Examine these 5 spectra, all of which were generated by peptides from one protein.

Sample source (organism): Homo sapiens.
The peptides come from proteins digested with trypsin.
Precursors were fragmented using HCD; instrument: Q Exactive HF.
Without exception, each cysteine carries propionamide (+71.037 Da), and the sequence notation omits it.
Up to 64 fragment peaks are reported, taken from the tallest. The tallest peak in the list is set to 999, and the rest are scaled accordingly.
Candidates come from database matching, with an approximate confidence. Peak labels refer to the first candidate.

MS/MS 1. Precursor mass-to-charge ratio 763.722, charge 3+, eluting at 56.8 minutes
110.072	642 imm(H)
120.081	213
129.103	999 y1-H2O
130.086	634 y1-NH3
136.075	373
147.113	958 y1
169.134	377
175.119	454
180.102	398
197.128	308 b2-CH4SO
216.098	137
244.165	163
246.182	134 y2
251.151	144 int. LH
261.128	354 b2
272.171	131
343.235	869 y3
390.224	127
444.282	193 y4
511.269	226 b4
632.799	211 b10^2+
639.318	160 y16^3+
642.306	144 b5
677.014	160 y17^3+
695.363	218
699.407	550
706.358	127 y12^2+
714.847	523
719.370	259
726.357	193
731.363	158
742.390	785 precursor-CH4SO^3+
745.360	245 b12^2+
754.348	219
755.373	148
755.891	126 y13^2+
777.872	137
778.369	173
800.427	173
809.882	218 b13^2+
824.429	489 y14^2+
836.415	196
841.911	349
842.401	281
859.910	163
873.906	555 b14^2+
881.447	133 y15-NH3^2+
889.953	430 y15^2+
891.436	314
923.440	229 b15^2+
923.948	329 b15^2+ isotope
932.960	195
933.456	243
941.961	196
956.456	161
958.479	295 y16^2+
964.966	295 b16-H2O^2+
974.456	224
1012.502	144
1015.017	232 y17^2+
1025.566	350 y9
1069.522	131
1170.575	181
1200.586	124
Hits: {"LM(ox)LHMHVDRDPQEQVTPVK": "firm, 99%"}

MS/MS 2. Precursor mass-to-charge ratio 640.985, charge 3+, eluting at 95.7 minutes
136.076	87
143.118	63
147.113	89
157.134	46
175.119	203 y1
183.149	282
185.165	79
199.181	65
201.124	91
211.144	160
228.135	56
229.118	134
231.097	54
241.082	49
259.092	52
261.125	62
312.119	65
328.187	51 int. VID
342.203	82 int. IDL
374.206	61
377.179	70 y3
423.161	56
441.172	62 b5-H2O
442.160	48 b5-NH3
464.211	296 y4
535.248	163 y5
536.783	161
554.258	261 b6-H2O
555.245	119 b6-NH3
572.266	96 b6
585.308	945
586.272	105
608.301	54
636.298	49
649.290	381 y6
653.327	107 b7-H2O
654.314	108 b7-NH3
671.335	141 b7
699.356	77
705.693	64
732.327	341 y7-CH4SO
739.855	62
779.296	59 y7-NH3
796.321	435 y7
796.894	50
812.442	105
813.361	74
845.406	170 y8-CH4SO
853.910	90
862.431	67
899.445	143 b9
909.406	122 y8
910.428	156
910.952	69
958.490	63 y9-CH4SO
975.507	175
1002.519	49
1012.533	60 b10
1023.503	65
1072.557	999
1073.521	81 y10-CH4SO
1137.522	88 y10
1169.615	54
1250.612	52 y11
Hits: {"EGASNLVIDLIM(ox)NASSDR": "firm, 99%"}

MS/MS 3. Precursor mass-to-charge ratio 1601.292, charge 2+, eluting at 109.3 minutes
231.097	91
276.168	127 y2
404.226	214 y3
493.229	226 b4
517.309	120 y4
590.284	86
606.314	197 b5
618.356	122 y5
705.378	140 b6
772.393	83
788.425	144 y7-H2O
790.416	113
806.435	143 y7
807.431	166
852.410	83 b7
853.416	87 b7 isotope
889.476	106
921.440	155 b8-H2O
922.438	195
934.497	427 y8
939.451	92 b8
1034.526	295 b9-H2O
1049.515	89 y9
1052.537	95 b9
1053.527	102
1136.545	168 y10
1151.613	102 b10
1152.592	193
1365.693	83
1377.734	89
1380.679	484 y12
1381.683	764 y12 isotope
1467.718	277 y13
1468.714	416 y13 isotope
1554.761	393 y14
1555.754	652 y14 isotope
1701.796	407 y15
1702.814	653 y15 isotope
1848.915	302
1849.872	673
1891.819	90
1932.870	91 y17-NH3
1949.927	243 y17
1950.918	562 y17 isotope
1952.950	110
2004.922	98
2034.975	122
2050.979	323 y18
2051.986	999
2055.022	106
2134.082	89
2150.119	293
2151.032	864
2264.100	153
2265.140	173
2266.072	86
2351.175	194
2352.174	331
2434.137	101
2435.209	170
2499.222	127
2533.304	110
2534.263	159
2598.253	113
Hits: {"YVTEIVM(ox)SIVTTFFSSPFSDQSTTLQTR": "firm, 99%"}

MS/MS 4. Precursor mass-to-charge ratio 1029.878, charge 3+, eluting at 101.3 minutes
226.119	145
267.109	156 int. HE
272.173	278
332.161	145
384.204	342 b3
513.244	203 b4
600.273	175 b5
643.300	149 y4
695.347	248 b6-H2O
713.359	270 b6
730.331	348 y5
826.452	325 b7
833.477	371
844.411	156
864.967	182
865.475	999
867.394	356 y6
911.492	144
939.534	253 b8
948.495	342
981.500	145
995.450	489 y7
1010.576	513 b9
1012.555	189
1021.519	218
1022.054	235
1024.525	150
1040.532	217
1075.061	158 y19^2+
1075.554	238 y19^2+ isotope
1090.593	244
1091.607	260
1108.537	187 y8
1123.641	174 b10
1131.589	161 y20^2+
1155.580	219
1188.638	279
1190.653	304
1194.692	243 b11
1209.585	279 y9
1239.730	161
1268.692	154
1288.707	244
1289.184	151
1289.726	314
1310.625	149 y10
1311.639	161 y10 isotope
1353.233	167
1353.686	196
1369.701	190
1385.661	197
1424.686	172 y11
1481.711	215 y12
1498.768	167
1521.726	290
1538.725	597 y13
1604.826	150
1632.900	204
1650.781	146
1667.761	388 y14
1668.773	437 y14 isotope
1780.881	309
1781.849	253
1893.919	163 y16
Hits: {"VFHESILLAIALLEGGNTTIQHSFFCR": "firm, 99%"}

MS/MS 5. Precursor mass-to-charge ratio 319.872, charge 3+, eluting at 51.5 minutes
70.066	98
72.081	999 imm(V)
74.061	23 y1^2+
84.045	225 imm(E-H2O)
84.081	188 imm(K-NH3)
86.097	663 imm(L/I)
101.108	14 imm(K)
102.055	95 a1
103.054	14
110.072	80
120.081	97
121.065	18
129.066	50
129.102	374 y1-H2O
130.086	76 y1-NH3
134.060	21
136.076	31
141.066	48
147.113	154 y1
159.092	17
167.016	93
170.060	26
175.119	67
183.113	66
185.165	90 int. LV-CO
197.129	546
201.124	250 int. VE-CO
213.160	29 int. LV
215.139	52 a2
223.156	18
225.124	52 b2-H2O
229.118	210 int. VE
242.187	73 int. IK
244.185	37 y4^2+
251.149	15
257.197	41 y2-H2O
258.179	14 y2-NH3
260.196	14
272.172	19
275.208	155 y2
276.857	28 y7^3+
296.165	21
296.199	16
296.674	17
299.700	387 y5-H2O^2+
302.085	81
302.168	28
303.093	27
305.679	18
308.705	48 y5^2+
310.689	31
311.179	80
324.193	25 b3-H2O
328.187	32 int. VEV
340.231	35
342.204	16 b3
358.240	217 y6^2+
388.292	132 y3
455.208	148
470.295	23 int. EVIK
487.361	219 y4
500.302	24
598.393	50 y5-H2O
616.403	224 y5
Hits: {"ELVEVIKK": "firm, 99%"}

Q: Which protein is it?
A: Inositol 1,4,5-trisphosphate-gated calcium channel ITPR1 (ITPR1, Q14643).